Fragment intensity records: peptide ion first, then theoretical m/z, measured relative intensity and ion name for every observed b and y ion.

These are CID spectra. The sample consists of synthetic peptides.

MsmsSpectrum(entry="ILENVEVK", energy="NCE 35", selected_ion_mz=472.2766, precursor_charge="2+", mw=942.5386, peaks=[(147.113, 1.5, "y1+"), (227.175, 26.3, "b2+"), (246.181, 5.5, "y2+"), (356.218, 3.1, "b3+"), (359.193, 0.7, "y6++"), (375.224, 3.8, "y3+"), (415.735, 2.2, "y7++"), (569.329, 1.6, "b5+"), (588.335, 10.6, "y5+"), (698.372, 4.5, "b6+"), (717.378, 100.0, "y6+"), (797.440, 3.0, "b7+"), (830.462, 11.7, "y7+")])

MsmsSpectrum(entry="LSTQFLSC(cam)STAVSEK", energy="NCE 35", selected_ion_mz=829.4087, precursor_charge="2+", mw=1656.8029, peaks=[(276.155, 2.8, "y2+"), (302.171, 0.7, "b3+"), (361.190, 0.2, "y7++"), (363.187, 46.3, "y3+"), (430.230, 6.0, "b4+"), (441.205, 0.9, "y8++"), (462.256, 15.9, "y4+"), (484.721, 0.9, "y9++"), (533.293, 12.1, "y5+"), (541.263, 5.6, "y10++"), (577.298, 13.5, "b5+"), (614.798, 1.8, "y11++"), (634.341, 12.4, "y6+"), (678.827, 6.6, "y12++"), (690.382, 19.6, "b6+"), (721.373, 24.3, "y7+"), (729.351, 27.8, "y13++"), (772.867, 3.4, "y14++"), (777.414, 7.4, "b7+"), (881.403, 33.5, "y8+"), (937.445, 4.3, "b8+"), (968.435, 100.0, "y9+"), (1024.477, 2.0, "b9+"), (1081.519, 54.8, "y10+"), (1125.525, 2.3, "b10+"), (1196.562, 6.2, "b11+"), (1228.588, 34.9, "y11+"), (1295.630, 33.6, "b12+"), (1356.646, 3.8, "y12+"), (1382.662, 1.8, "b13+"), (1457.694, 1.7, "y13+"), (1511.705, 4.8, "b14+"), (1544.726, 0.4, "y14+")])

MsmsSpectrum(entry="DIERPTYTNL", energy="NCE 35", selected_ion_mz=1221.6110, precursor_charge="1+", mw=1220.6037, peaks=[(510.256, 0.6, "y4+"), (514.262, 8.1, "b4+"), (611.304, 0.2, "y5+"), (611.315, 0.2, "b5+"), (708.356, 7.7, "y6+"), (712.362, 1.0, "b6+"), (864.457, 28.2, "y7+"), (875.426, 2.2, "b7+"), (976.473, 4.9, "b8+"), (993.500, 11.8, "y8+"), (1090.516, 12.2, "b9+"), (1106.584, 100.0, "y9+")])

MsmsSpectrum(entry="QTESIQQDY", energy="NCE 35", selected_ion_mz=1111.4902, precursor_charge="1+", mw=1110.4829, peaks=[(359.156, 2.4, "b3+"), (425.167, 16.5, "y3+"), (446.188, 4.7, "b4+"), (553.225, 78.5, "y4+"), (559.272, 18.1, "b5+"), (666.309, 21.9, "y5+"), (687.331, 35.6, "b6+"), (753.341, 36.8, "y6+"), (815.389, 38.0, "b7+"), (882.384, 21.3, "y7+"), (930.416, 100.0, "b8+"), (983.432, 4.1, "y8+")])

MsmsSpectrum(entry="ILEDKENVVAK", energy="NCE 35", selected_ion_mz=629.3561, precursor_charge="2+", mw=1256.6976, peaks=[(218.150, 14.3, "y2+"), (227.175, 16.4, "b2+"), (300.174, 0.1, "b5++"), (317.218, 11.9, "y3+"), (330.190, 0.1, "y6++"), (356.218, 6.0, "b3+"), (394.237, 6.4, "y7++"), (416.287, 4.4, "y4+"), (421.716, 0.5, "b7++"), (451.751, 17.7, "y8++"), (471.245, 16.6, "b4+"), (471.251, 16.6, "b8++"), (516.272, 34.8, "y9++"), (520.785, 1.8, "b9++"), (530.330, 17.7, "y5+"), (556.303, 1.0, "b10++"), (572.814, 100.0, "y10++"), (599.340, 5.7, "b5+"), (659.372, 38.4, "y6+"), (728.383, 8.8, "b6+"), (787.467, 36.6, "y7+"), (842.425, 5.3, "b7+"), (902.494, 51.7, "y8+"), (941.494, 20.2, "b8+"), (1031.537, 70.8, "y9+"), (1040.562, 26.5, "b9+"), (1111.599, 18.9, "b10+"), (1144.621, 4.2, "y10+")])

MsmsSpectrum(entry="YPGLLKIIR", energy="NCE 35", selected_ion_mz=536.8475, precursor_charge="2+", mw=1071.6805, peaks=[(175.119, 2.5, "y1+"), (261.123, 3.6, "b2+"), (265.195, 0.1, "y4++"), (288.203, 2.3, "y2+"), (318.145, 3.8, "b3+"), (321.737, 1.2, "y5++"), (336.708, 0.1, "b6++"), (378.279, 1.9, "y6++"), (401.287, 9.1, "y3+"), (406.789, 24.1, "y7++"), (431.229, 5.6, "b4+"), (449.792, 0.2, "b8++"), (455.316, 100.0, "y8++"), (529.382, 17.9, "y4+"), (544.313, 2.6, "b5+"), (642.466, 25.9, "y5+"), (672.408, 3.0, "b6+"), (755.550, 6.5, "y6+"), (785.492, 1.6, "b7+"), (812.572, 29.1, "y7+"), (898.576, 4.7, "b8+"), (909.624, 3.7, "y8+")])

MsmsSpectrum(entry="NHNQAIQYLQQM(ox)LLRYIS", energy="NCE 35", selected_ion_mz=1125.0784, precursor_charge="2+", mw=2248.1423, peaks=[(366.152, 9.1, "b3+"), (382.197, 1.4, "y3+"), (494.211, 22.6, "b4+"), (538.298, 61.4, "y4+"), (565.248, 34.2, "b5+"), (584.313, 3.3, "y9++"), (651.382, 33.6, "y5+"), (669.831, 4.2, "b11++"), (678.332, 86.4, "b6+"), (722.387, 3.7, "y11++"), (743.349, 2.1, "b12++"), (764.466, 35.4, "y6+"), (786.416, 11.0, "y12++"), (799.891, 4.1, "b13++"), (806.390, 58.8, "b7+"), (842.958, 7.7, "y13++"), (856.433, 8.9, "b14++"), (878.477, 7.3, "y14++"), (911.502, 39.7, "y7+"), (942.506, 15.7, "y15++"), (969.454, 64.3, "b8+"), (999.527, 21.7, "y16++"), (1039.560, 52.5, "y8+"), (1068.057, 67.8, "y17++"), (1082.538, 87.3, "b9+"), (1167.619, 62.4, "y9+"), (1210.596, 48.6, "b10+"), (1280.703, 63.8, "y10+"), (1338.655, 32.6, "b11+"), (1443.766, 76.0, "y11+"), (1485.690, 18.4, "b12+"), (1571.825, 100.0, "y12+"), (1598.774, 26.8, "b13+"), (1684.909, 31.0, "y13+"), (1711.858, 43.3, "b14+"), (1755.946, 24.2, "y14+"), (1867.960, 4.4, "b15+"), (1884.005, 26.3, "y15+"), (1998.048, 27.6, "y16+")])

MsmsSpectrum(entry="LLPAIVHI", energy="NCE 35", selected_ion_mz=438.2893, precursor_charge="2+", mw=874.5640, peaks=[(132.102, 0.1, "y1+"), (227.175, 21.8, "b2+"), (241.160, 0.1, "y4++"), (269.161, 0.8, "y2+"), (325.205, 100.0, "y6++"), (368.229, 1.1, "y3+"), (372.742, 1.1, "b7++"), (381.747, 0.6, "y7++"), (395.265, 0.5, "b4+"), (481.313, 1.2, "y4+"), (508.349, 1.0, "b5+"), (552.350, 0.9, "y5+"), (607.418, 0.4, "b6+"), (649.403, 64.6, "y6+"), (744.477, 0.9, "b7+"), (762.487, 0.1, "y7+")])

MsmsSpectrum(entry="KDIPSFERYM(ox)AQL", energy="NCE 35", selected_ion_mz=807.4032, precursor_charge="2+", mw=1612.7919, peaks=[(244.129, 6.8, "b2+"), (260.160, 1.1, "y2+"), (331.198, 1.3, "y3+"), (357.213, 29.2, "b3+"), (399.202, 0.2, "y6++"), (409.208, 0.2, "b7++"), (454.266, 1.1, "b4+"), (478.233, 1.1, "y4+"), (487.259, 0.2, "b8++"), (537.258, 0.2, "y8++"), (541.298, 2.2, "b5+"), (568.790, 0.6, "b9++"), (580.774, 0.6, "y9++"), (629.300, 17.0, "y10++"), (641.296, 1.5, "y5+"), (642.308, 4.7, "b10++"), (677.827, 8.7, "b11++"), (685.842, 17.1, "y11++"), (688.366, 4.7, "b6+"), (741.856, 38.9, "b12++"), (743.356, 4.3, "y12++"), (797.397, 9.6, "y6+"), (817.409, 5.7, "b7+"), (926.440, 9.5, "y7+"), (973.510, 5.3, "b8+"), (1073.508, 6.8, "y8+"), (1136.573, 4.5, "b9+"), (1160.541, 9.2, "y9+"), (1257.593, 100.0, "y10+"), (1283.609, 5.4, "b10+"), (1354.646, 6.1, "b11+"), (1370.677, 16.9, "y11+"), (1482.705, 0.1, "b12+"), (1485.704, 10.4, "y12+")])

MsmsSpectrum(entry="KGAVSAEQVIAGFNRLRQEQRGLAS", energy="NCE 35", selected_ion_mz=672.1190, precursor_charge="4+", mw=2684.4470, peaks=[(222.134, 0.3, "b5++"), (252.150, 0.2, "y5++"), (257.161, 0.5, "b3+"), (290.171, 0.1, "y3+"), (316.180, 0.1, "y6++"), (322.174, 0.2, "b7++"), (347.193, 0.1, "y4+"), (356.229, 2.2, "b4+"), (380.701, 0.3, "y7++"), (386.203, 0.6, "b8++"), (386.551, 0.6, "y10+++"), (435.738, 0.7, "b9++"), (438.585, 0.2, "y11+++"), (443.261, 0.6, "b5+"), (444.730, 0.2, "y8++"), (476.599, 0.2, "y12+++"), (492.280, 0.2, "b10++"), (503.294, 0.3, "y5+"), (510.279, 0.3, "b15+++"), (514.298, 1.1, "b6+"), (522.781, 0.2, "y9++"), (525.622, 0.3, "y13+++"), (527.798, 0.5, "b11++"), (544.629, 0.5, "y14+++"), (547.974, 0.1, "b16+++"), (579.323, 0.9, "y10++"), (600.008, 2.9, "b17+++"), (629.843, 0.6, "b13++"), (631.352, 6.1, "y6+"), (639.026, 1.5, "y17+++"), (642.694, 1.0, "b18+++"), (643.341, 3.3, "b7+"), (657.373, 1.3, "y11++"), (681.712, 7.4, "y18+++"), (714.395, 0.9, "y12++"), (728.394, 0.8, "b20+++"), (760.395, 0.9, "y7+"), (780.428, 1.6, "b21+++"), (787.929, 0.8, "y13++"), (816.440, 5.6, "y14++"), (821.457, 1.5, "b16++"), (837.130, 1.9, "b23+++"), (851.958, 4.5, "y15++"), (853.125, 100.0, "y24+++"), (860.809, 0.7, "b24+++"), (870.468, 4.4, "b9+"), (888.453, 2.0, "y8+"), (908.500, 3.4, "y16++"), (958.035, 2.7, "y17++"), (963.537, 0.2, "b18++"), (983.552, 0.7, "b10+"), (1022.064, 2.0, "y18++"), (1044.554, 0.1, "y9+"), (1054.589, 0.2, "b11+"), (1086.585, 1.5, "y19++"), (1111.611, 0.2, "b12+"), (1122.104, 1.1, "y20++"), (1165.620, 2.8, "y21++"), (1170.138, 0.1, "b21++"), (1198.649, 0.1, "b22++"), (1215.154, 0.1, "y22++"), (1250.673, 0.1, "y23++"), (1255.191, 0.1, "b23++"), (1258.679, 0.1, "b13+"), (1290.709, 0.1, "b24++"), (1313.740, 0.1, "y11+"), (1372.722, 0.1, "b14+"), (1528.823, 0.1, "b15+"), (1631.872, 0.1, "y14+")])